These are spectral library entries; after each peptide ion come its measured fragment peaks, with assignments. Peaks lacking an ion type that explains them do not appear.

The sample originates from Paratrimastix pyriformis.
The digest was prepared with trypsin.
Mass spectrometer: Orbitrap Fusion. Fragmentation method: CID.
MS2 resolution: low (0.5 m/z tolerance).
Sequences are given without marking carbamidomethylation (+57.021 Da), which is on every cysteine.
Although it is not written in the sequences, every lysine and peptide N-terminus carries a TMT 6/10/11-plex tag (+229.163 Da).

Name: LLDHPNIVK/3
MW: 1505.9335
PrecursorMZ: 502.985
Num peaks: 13
376.30 318 y1
377.32 27 y1+i
400.32 999 y5(2+)
460.45 458 b6(2+)
475.38 454 y2
476.36 68 y2+i
497.20 458 precursor-H2O(3+)
516.93 170 b7(2+)
571.29 211 b3
588.36 272 y3
702.44 99 y4
708.59 929 b4
799.61 37 y5
Reliability: 99%

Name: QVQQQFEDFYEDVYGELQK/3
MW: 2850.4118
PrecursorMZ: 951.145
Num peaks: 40
376.34 487 y1
377.16 64 y1+i
457.27 125 b2
483.69 63 y6(2+)
486.31 67 y2-H2O
487.31 108 y2-NH3
494.84 62 b6(2+)
504.34 604 y2
505.28 159 y2+i
585.35 192 b3
591.22 65 y8(2+)
617.14 692 y3 or b8(2+)
690.49 386 b9(2+)
713.40 119 b4
736.96 83 y10(2+)
746.44 267 y4
772.08 749 b10(2+)
785.39 71 y5-H2O
803.50 999 y5
804.60 294 y5+i
836.64 267 b11(2+)
841.76 402 b5
893.78 240 b12(2+)
966.67 614 y6
967.68 212 y6+i
988.55 145 b6
989.70 98 b6+i
1024.95 266 b14(2+)
1053.39 84 b15(2+)
1117.79 360 b7
1180.74 66 y8
1232.73 202 b8
1233.87 135 b8+i
1309.88 66 y9
1379.84 384 b9
1380.90 368 b9+i
1542.97 156 b10
1543.88 95 b10+i
1671.82 89 b11
1886.16 100 b13
Reliability: 99%

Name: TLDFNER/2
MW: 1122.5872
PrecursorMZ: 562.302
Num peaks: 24
175.17 391 y1
287.21 216 y2-NH3
303.29 125 a1
331.31 470 b1
400.26 55 y3-H2O
401.27 161 y3-NH3
416.32 138 a2
418.12 63 y3
426.36 96 b2-H2O
444.36 781 b2
531.19 213 a3
541.32 377 b3-H2O
547.25 79 y4-H2O
553.45 999 precursor-H2O(2+)
559.32 158 b3
565.51 61 y4
663.27 69 y5-NH3
680.32 186 y5
706.37 399 b4
793.35 330 y6
820.55 512 b5
921.52 158 a6
931.56 67 b6-H2O
949.59 975 b6
Reliability: 99%

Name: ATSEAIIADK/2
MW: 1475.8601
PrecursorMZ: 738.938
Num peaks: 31
273.26 43 a1
301.30 97 b1
358.36 27 y1-H2O
376.34 999 y1
377.25 55 y1+i
402.28 86 b2
461.32 24 a3
473.36 29 y2-H2O
489.30 73 b3
491.32 171 y2
562.33 398 y3
563.25 26 y3+i
590.39 62 a4
600.29 36 b4-H2O
618.34 322 b4
619.53 27 b4+i
661.42 123 a5
675.40 450 y4
676.55 50 y4+i
689.30 416 b5
690.35 40 b5+i
729.92 342 precursor-H2O(2+)
774.55 40 a6
788.54 226 y5
802.47 550 b6
859.63 308 y6
915.65 447 b7
986.65 177 b8
988.63 96 y7
1075.68 142 y8
1176.83 183 y9
Reliability: 99%